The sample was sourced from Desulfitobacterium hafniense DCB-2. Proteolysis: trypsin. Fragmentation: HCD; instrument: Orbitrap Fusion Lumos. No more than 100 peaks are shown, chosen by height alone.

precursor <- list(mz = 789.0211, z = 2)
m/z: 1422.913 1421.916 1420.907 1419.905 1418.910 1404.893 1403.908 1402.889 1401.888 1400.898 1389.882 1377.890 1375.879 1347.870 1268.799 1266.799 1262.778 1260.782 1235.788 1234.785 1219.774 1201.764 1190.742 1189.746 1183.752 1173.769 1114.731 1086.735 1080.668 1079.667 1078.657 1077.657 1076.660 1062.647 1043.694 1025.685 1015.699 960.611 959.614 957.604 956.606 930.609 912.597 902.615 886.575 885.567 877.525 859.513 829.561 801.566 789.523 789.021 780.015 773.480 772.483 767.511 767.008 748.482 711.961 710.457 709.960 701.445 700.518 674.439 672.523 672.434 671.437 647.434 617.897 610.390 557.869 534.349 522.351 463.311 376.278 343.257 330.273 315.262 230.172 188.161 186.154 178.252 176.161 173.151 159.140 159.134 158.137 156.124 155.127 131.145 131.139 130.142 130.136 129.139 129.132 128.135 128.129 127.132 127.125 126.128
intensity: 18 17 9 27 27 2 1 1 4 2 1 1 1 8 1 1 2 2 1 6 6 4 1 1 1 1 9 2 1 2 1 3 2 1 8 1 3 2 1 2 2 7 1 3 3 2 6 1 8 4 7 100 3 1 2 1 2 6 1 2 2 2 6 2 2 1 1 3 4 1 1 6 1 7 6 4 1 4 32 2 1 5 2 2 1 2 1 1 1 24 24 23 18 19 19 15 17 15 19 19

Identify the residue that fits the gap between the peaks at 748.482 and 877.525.
The distance between the peaks is 129.043, which fits the residue mass of glutamate (E), 129.043.

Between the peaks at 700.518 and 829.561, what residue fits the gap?
Subtraction gives 129.043, which matches the residue mass of glutamate (E) (129.043).

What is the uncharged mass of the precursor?
The value is 1576.028 Da, the product of (m/z − 1.00728) and 2.

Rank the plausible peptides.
{"[+229.1629]-IK[+229.1629]ETLASK[+229.1629]": "99%"}

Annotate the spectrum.
376.278	y1
463.311	y2
534.349	y3
647.434	y4
748.482	y5
877.525	y6
1234.785	y7
617.897	y7++
343.257	b1
700.518	b2
829.561	b3
930.609	b4
1043.694	b5
522.351	b5++
1114.731	b6
557.869	b6++
1201.764	b7
859.513	y6-H2O
912.597	b4-H2O
1025.685	b5-H2O
1183.752	b7-H2O
315.262	a1
672.523	a2
801.566	a3
902.615	a4
1015.699	a5
1086.735	a6
1173.769	a7
780.015	parent-H2O++
789.021	parent++
701.445	int(K[+229.1629]ETL)
230.172	cleaved tag
126.128	reporter
127.125	reporter
127.132	reporter
128.129	reporter
128.135	reporter
129.132	reporter
129.139	reporter
130.136	reporter
130.142	reporter
131.139	reporter
131.145	reporter
789.523	parent++ iso1
1235.788	y7 iso1

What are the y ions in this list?
y1, y2, y3, y4, y5, y6 and y7.

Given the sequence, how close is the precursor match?
Calc. m/z 789.0157, error +6.9 ppm.